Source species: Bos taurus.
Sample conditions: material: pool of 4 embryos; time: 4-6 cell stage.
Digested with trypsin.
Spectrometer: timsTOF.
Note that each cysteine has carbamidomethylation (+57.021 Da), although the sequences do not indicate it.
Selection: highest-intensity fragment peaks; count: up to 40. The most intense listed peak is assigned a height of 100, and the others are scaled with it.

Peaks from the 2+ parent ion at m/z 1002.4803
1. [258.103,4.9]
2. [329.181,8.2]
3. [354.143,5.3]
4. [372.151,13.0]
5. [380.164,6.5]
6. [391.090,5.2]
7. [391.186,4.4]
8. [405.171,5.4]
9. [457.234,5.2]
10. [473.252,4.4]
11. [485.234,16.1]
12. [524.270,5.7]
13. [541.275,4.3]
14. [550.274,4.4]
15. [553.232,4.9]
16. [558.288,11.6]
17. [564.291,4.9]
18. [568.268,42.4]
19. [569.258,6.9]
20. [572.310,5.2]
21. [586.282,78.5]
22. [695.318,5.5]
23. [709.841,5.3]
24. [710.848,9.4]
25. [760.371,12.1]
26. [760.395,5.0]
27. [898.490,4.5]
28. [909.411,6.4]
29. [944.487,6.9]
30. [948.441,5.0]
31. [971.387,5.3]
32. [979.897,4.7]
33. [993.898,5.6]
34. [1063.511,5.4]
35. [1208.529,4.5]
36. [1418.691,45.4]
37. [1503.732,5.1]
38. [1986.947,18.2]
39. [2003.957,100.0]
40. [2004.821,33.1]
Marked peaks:
ion	m/z
precursor	2003.957
b5	586.282
y13	1418.691
b5-H2O	568.268
b4	485.234
b3	372.151
y14 2+	760.371
a5	558.288
NLT internal	329.181
b5-NH3	569.258
b3-H2O	354.143
y13 2+	709.841
Putative IDs:
- EQNLTPLFNDGENSQGLK (tentative, 60%)
Precursor neutral mass: 2002.946 Da